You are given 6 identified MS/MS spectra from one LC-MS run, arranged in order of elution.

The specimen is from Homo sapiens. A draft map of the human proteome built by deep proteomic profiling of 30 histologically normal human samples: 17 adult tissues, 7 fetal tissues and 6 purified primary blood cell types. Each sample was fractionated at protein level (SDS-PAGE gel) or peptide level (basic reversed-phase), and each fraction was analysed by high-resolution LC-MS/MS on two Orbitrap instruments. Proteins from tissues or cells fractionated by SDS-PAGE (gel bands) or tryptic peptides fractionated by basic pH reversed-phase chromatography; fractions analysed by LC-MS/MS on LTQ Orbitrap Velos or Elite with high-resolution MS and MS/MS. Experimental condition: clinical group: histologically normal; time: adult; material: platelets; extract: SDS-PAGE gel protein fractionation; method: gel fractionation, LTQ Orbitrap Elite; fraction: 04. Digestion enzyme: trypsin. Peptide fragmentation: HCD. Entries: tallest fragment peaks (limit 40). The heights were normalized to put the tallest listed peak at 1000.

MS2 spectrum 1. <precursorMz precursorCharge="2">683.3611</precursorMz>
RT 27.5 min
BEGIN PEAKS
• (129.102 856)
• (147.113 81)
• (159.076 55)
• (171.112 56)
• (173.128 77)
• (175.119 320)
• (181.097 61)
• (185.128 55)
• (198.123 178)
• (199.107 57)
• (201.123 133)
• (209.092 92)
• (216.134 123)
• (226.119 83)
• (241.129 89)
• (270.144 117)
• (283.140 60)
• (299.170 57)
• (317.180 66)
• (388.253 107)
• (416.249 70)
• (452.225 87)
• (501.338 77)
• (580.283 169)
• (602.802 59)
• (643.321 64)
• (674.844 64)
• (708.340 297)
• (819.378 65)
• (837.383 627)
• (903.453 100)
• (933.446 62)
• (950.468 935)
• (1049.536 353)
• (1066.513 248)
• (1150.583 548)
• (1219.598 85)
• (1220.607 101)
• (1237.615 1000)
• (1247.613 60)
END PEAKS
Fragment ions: [(173.128, "TV-CO internal"), (175.119, "y1"), (198.123, "b2-H2O"), (199.107, "b2-NH3"), (201.123, "TV internal"), (216.134, "b2"), (299.170, "b3-H2O"), (317.180, "b3"), (388.253, "a4"), (416.249, "b4"), (452.225, "y3"), (580.283, "y4"), (674.844, "prec-NH3++"), (708.340, "y5"), (837.383, "y6"), (933.446, "y7-NH3"), (950.468, "y7"), (1049.536, "y8"), (1150.583, "y9"), (1219.598, "y10-H2O"), (1220.607, "y10-H2O isotope"), (1237.615, "y10")]
Sequence: KSTVLQ[+0.9840]QQYNR (confidence 0.98)
Theoretical neutral mass: 1364.7048 Da | Precursor mass error: +2.1 ppm | Intensity explained: 71% | Backbone bonds with an ion: 9 of 10 | Residues the ladder does not order: Y9-N10

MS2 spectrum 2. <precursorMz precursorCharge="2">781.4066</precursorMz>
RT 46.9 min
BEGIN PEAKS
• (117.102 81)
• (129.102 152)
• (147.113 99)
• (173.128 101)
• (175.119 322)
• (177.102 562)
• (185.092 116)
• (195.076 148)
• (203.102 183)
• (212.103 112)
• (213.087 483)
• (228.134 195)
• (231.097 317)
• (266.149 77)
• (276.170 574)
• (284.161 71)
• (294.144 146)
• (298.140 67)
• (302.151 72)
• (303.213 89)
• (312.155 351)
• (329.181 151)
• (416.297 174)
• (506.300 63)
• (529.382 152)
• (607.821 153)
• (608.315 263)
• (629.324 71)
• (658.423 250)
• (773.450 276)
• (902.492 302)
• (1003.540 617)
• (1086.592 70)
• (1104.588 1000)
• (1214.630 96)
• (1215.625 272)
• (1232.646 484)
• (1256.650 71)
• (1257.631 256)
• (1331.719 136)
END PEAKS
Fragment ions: [(175.119, "y1"), (203.102, "a2"), (213.087, "b2-H2O"), (228.134, "VQ internal"), (231.097, "b2"), (303.213, "y2"), (312.155, "b3-H2O"), (329.181, "TVQ internal"), (416.297, "y3"), (529.382, "y4"), (607.821, "y10-H2O++"), (608.315, "y10-NH3++"), (658.423, "y5"), (773.450, "y6"), (902.492, "y7"), (1003.540, "y8"), (1104.588, "y9"), (1214.630, "y10-H2O"), (1215.625, "y10-NH3"), (1232.646, "y10"), (1331.719, "y11")]
Sequence: ETVQTTEDQ[+0.9840]ILKR (confidence 0.99)
Theoretical neutral mass: 1560.7995 Da | Precursor mass error: -0.6 ppm | Intensity explained: 68% | Backbone bonds with an ion: 11 of 12 | Residues the ladder does not order: E1-T2

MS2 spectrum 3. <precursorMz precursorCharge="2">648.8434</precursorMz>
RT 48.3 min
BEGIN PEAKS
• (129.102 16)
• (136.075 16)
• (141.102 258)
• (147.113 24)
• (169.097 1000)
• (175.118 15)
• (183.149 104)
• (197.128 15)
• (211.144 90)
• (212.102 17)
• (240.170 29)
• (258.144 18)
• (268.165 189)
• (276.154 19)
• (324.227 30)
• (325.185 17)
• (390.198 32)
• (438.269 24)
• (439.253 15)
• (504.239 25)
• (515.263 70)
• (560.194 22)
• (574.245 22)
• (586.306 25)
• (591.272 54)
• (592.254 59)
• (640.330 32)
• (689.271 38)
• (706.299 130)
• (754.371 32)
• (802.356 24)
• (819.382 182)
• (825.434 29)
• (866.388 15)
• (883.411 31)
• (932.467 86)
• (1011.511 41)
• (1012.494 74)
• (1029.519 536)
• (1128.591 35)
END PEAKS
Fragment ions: [(129.102, "y1-H2O"), (141.102, "a2"), (147.113, "y1"), (169.097, "b2"), (183.149, "PL-CO internal"), (197.128, "VP internal"), (211.144, "PL internal"), (240.170, "a3"), (258.144, "y2-H2O"), (268.165, "b3"), (276.154, "y2"), (324.227, "PLL internal"), (390.198, "y3"), (439.253, "PLLN[+0.9840] internal"), (504.239, "y4"), (515.263, "y9++"), (574.245, "y5-NH3"), (591.272, "y5"), (640.330, "prec-NH3++"), (689.271, "y6-NH3"), (706.299, "y6"), (802.356, "y7-NH3"), (819.382, "y7"), (932.467, "y8"), (1011.511, "y9-H2O"), (1012.494, "y9-NH3"), (1029.519, "y9"), (1128.591, "y10")]
Sequence: PAVPLLN[+0.9840]SNNEK (confidence 0.85); or PAVPLLNSN[+0.9840]NEK (confidence 0.15)
The peaks do not settle the modification site.
Theoretical neutral mass: 1295.6721 Da | Precursor mass error: +0.1 ppm | Intensity explained: 91% | Backbone bonds with an ion: 10 of 11 | Residues the ladder does not order: P1-A2

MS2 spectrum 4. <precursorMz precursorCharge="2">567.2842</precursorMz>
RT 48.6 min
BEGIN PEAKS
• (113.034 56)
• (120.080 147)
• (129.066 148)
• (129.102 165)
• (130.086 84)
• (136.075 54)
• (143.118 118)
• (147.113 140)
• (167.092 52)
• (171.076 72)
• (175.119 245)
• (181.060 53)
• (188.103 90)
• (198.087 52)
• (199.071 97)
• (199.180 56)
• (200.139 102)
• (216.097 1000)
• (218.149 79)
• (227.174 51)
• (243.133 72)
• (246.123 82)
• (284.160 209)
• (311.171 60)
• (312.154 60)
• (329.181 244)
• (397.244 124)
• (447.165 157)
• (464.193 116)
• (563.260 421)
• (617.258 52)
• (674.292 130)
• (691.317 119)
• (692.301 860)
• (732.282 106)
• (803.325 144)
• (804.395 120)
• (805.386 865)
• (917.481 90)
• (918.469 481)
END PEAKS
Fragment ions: [(175.119, "y1"), (188.103, "a2"), (198.087, "b2-H2O"), (199.071, "b2-NH3"), (199.180, "LL-CO internal"), (216.097, "b2"), (227.174, "LL internal"), (243.133, "LQ[+0.9840] internal"), (311.171, "b3-H2O"), (312.154, "b3-NH3"), (329.181, "b3"), (447.165, "y3-NH3"), (464.193, "y3"), (563.260, "y4"), (674.292, "y5-H2O"), (692.301, "y5"), (805.386, "y6"), (918.469, "y7")]
Sequence: TNLLQ[+0.9840]VC[+57.0215]ER (confidence 0.99)
Theoretical neutral mass: 1132.5547 Da | Precursor mass error: -0.7 ppm | Intensity explained: 69% | Backbone bonds with an ion: 6 of 8 | Residues the ladder does not order: T1-N2, C7-E8

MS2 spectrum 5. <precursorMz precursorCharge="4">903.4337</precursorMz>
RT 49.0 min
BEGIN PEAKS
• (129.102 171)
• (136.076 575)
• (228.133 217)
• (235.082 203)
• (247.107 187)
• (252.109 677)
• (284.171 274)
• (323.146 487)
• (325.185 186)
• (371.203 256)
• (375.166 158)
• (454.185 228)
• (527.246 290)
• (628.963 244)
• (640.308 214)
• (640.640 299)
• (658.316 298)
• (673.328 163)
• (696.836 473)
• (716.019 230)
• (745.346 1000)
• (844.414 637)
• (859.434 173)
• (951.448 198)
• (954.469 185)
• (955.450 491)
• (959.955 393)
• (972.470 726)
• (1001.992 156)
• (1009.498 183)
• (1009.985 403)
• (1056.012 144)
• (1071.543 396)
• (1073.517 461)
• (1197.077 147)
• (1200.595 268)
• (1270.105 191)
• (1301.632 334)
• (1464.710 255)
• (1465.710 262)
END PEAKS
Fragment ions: [(129.102, "y1-H2O"), (136.076, "Imm-Y"), (228.133, "IN internal"), (235.082, "b2-NH3"), (252.109, "b2"), (284.171, "y2"), (323.146, "b3"), (325.185, "PIN internal"), (371.203, "y3"), (454.185, "b4"), (527.246, "PLNSD internal"), (640.308, "b17+++"), (640.640, "b17+++ isotope"), (658.316, "y6"), (673.328, "b18+++"), (696.836, "b12++"), (716.019, "b19+++"), (745.346, "y7"), (844.414, "y8"), (951.448, "b17-NH3++"), (954.469, "y9-H2O"), (955.450, "y9-NH3"), (959.955, "b17++"), (972.470, "y9"), (1009.498, "b18++"), (1071.543, "y10"), (1073.517, "b19++"), (1200.595, "y11"), (1270.105, "b22++"), (1301.632, "y12"), (1464.710, "y13"), (1465.710, "y13 isotope")]
Sequence: NHAMKPINDNKEPLNSDVQYTEVQVSSAESHK with an M+1 precursor (confidence 0.85); or something else (confidence 0.15)
Theoretical neutral mass: 3608.7165 Da | Intensity explained: 87% | Backbone bonds with an ion: 16 of 31 | Residues the ladder does not order: N1-H2, K5-E12, P13-D17, S27-E29, H31-K32

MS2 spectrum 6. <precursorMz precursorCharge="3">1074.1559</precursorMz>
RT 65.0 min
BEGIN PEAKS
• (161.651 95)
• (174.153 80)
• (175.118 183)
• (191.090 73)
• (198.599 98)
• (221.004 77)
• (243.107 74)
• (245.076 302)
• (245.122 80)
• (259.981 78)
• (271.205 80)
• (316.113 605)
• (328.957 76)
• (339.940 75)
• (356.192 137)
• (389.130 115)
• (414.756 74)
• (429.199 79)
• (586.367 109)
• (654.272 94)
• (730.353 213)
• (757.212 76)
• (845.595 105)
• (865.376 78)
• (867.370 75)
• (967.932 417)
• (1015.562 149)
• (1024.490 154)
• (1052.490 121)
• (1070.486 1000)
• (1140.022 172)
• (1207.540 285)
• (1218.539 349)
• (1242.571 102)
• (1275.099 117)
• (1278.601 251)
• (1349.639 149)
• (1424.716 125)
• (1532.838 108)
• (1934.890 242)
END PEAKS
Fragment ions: [(175.118, "y1"), (243.107, "QN internal"), (245.076, "b2"), (316.113, "b3"), (356.192, "LQN internal"), (389.130, "SADD internal"), (429.199, "b4"), (654.272, "b6-NH3"), (730.353, "y6"), (967.932, "y18++"), (1024.490, "y19++"), (1052.490, "y9-H2O"), (1070.486, "y9"), (1207.540, "y10"), (1218.539, "y23++"), (1275.099, "y24++"), (1278.601, "y11"), (1349.639, "y12"), (1934.890, "y18")]
Sequence: DEALQNISADDLPDSASQAAHPQDSAFSYR with an M+1 precursor (confidence 0.90)
Theoretical neutral mass: 3218.4388 Da | Intensity explained: 71% | Backbone bonds with an ion: 13 of 29 | Residues the ladder does not order: D1-E2, Q5-N6, S8-D11, P13-Q18, P22-D24, S25-Y29